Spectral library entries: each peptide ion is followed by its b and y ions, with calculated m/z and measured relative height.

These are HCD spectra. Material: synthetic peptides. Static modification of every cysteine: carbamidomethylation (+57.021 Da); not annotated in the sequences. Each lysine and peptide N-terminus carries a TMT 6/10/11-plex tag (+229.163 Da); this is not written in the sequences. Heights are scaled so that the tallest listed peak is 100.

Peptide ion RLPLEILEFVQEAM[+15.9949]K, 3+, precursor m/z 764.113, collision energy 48
193.639 2 b1++
250.181 1 b2++
262.159 1 y2++
298.708 3 b3++
355.250 8 b4++
376.276 33 y1+
386.271 18 b1+
419.771 100 b5++
476.313 33 b6++
499.355 5 b2+
523.311 4 y2+
532.855 28 b7++
594.348 4 y3+
597.376 37 b8++
670.911 4 b9++
709.492 4 b4+
723.391 2 y4+
838.535 32 b5+
851.449 1 y5+
951.619 9 b6+
1064.703 3 b7+
1193.745 8 b8+

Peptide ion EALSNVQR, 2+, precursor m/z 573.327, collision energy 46
175.119 100 y1+
303.178 11 y2+
359.213 41 b1+
402.246 20 y3+
430.250 54 b2+
543.334 46 b3+
603.321 8 y5+
630.366 41 b4+
716.405 19 y6+
744.409 45 b5+
787.442 19 y7+
843.477 5 b6+

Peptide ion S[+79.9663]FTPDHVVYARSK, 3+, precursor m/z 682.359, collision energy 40
345.727 3 y4++
376.276 33 y1+
397.169 13 b1+
427.258 5 y5++
463.308 37 y2+
476.793 8 y6++
497.715 18 b6++
526.327 7 y7++
594.856 100 y8++
619.409 4 y3+
652.370 4 y9++
690.446 6 y4+
700.896 41 y10++
751.420 4 y11++
824.954 3 y12++
853.509 12 y5+
857.364 12 b5+
952.578 23 y6+
1051.646 10 y7+
1188.705 8 y8+
1303.732 2 y9+
1400.785 6 y10+

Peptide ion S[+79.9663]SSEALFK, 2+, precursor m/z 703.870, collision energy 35
376.276 100 y1+
397.169 43 b1+
523.344 59 y2+
636.428 36 y3+
700.275 9 b4+
707.465 35 y4+
771.312 9 b5+
836.508 11 y5+
884.396 8 b6+
923.540 16 y6+

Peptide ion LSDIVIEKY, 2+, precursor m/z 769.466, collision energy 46
343.254 13 b1+
430.286 7 b2+
539.339 10 y2+
545.313 100 b3+
658.397 30 b4+
668.382 8 y3+
757.466 18 b5+
781.466 5 y4+
870.550 4 b6+
880.534 2 y5+
999.592 2 b7+

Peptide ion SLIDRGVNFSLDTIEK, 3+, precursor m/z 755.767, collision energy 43
317.202 36 b1+
376.276 100 y1+
407.753 8 b5++
430.286 36 b2+
436.264 4 b6++
505.318 65 y2+
542.819 18 b8++
616.353 9 b9++
618.402 18 y3+
658.397 43 b4+
659.869 15 b10++
716.411 6 b11++
719.450 32 y4+
773.925 58 b12++
804.451 8 y12++
824.449 10 b13++
834.477 19 y5+
945.512 3 b15++
947.561 4 y6+
970.588 4 b7+
1034.593 10 y7+
1546.843 3 b12+

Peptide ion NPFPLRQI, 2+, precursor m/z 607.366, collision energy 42
132.102 2 y1+
260.160 3 y2+
344.213 100 b1+
416.262 5 y3+
441.266 18 b2+
477.790 16 b6++
529.346 1 y4+
541.819 1 b7++
588.334 52 b3+
626.398 18 y5+
685.387 2 b4+
773.467 4 y6+
798.471 8 b5+
870.520 27 y7+

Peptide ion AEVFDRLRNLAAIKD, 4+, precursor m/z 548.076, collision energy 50
134.045 4 y1+
301.207 41 b1+
406.238 11 b8+++
430.250 100 b2+
444.252 8 b9+++
474.261 10 b6++
481.947 7 b10+++
491.303 77 y2+
529.318 52 b3+
530.803 6 b7++
604.387 22 y3+
665.875 5 b9++
675.424 27 y4+
676.387 16 b4+
746.461 8 y5+
757.936 10 b11++
791.414 33 b5+

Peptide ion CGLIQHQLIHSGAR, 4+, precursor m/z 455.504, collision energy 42
175.119 38 y1+
246.156 3 y2+
264.138 12 y5++
303.178 16 y3+
390.201 88 b1+
447.222 100 b2+
469.758 12 b6++
527.268 33 y5+
533.787 13 b7++
560.306 76 b3+
590.329 2 b8++
640.353 16 y6+
673.390 20 b4+
753.437 15 y7+
801.449 21 b5+
881.495 10 y8+
938.508 1 b6+